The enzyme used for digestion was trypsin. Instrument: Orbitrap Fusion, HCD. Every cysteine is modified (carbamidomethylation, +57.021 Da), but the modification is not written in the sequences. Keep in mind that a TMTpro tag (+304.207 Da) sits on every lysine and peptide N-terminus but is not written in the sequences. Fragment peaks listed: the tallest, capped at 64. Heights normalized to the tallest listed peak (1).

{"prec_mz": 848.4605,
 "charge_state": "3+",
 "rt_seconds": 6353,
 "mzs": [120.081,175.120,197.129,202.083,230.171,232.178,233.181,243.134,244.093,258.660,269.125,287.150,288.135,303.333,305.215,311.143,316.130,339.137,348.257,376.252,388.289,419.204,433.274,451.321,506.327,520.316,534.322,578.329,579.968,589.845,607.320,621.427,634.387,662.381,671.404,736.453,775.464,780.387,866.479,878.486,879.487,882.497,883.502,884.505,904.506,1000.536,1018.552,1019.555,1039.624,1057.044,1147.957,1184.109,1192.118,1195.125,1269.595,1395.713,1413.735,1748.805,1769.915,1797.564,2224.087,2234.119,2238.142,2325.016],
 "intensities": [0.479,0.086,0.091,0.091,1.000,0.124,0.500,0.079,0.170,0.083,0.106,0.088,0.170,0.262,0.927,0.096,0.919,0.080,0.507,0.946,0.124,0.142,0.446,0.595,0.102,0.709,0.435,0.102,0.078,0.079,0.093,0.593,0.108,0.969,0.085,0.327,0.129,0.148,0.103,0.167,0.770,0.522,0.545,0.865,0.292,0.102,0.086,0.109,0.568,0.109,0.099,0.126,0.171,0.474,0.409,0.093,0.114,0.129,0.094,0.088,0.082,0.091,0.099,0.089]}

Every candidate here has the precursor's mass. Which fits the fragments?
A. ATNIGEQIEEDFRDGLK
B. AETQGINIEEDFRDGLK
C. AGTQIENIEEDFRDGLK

Best fit: C
Compare the matched b and y ions: 7 for A, 8 for B and 12 for C.

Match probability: 99%
What each peak is: 662.381 = b4; 376.252 = b1; 305.215 = cleaved tag; 520.316 = y6^2; 451.321 = y1; 621.427 = y3; 1039.624 = y6; 348.257 = a1; 120.081 = imm(F); 433.274 = b2; 534.322 = b3; 736.453 = y4; 904.506 = b6; 419.204 = internal DFR; 775.464 = b5; 1019.555 = b7 13C; 634.387 = a4; 506.327 = a3; 1000.536 = b7-18; 1395.713 = y9-17; 1018.552 = b7